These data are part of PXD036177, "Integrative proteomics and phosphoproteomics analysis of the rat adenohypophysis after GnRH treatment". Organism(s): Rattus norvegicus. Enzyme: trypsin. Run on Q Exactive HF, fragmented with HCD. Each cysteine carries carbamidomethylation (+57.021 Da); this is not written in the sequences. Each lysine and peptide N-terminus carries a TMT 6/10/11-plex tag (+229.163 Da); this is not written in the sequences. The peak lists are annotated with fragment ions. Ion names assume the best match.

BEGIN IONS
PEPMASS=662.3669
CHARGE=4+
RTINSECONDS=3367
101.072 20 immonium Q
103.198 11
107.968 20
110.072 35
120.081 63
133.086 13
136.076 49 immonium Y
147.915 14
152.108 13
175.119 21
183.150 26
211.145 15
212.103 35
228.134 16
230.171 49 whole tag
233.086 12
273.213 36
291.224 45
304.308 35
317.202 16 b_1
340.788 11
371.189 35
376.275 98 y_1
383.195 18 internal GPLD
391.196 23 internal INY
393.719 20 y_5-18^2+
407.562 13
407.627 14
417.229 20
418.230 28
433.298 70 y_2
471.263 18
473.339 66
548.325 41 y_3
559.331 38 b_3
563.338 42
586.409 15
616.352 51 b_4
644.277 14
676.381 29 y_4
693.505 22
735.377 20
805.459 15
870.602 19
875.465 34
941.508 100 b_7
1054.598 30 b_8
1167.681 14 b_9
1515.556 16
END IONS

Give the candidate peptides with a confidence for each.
{"SLEGPLDLINYIDVAQQDGK": 0.99}

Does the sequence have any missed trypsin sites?
There are none.